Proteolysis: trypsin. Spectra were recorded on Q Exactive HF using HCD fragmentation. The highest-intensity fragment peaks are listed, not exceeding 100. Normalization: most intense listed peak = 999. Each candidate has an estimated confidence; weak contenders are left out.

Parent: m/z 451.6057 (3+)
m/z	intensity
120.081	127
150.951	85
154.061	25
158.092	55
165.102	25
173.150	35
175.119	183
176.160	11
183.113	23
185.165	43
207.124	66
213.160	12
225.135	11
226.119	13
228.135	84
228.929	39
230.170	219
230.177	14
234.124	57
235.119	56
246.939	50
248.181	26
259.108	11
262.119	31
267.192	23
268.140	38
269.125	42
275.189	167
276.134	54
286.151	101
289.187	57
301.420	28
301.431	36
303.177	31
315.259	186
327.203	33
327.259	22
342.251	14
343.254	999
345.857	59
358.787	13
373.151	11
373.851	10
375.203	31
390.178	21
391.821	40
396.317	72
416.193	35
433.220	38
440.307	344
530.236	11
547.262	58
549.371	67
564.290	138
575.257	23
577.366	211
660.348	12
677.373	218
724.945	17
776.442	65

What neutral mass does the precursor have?
The calculation (m/z − 1.00728) × 3 returns 1351.795 Da.

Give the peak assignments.
Imm-F 120.081, y1-NH3 158.092, y1 175.119, internal VL-CO 185.165, internal PH-CO 207.124, internal VL 213.160, internal LN 228.135, tag ion 230.170, internal NF-CO 234.124, internal PH 235.119, internal NF 262.119, internal FQ 276.134, y2-NH3 286.151, b3++ 289.187, y2 303.177, a1 315.259, internal VLN 327.203, b1 343.254, internal LNF 375.203, internal NFQ 390.178, y3-NH3 433.220, b2 440.307, y4-NH3 547.262, a3 549.371, y4 564.290, b3 577.366, y5-NH3 660.348, y5 677.373, y6 776.442

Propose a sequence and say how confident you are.
1. (+229.16)-LPHVLNFQR: very high, 99%

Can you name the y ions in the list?
y1, y2, y4, y5 and y6.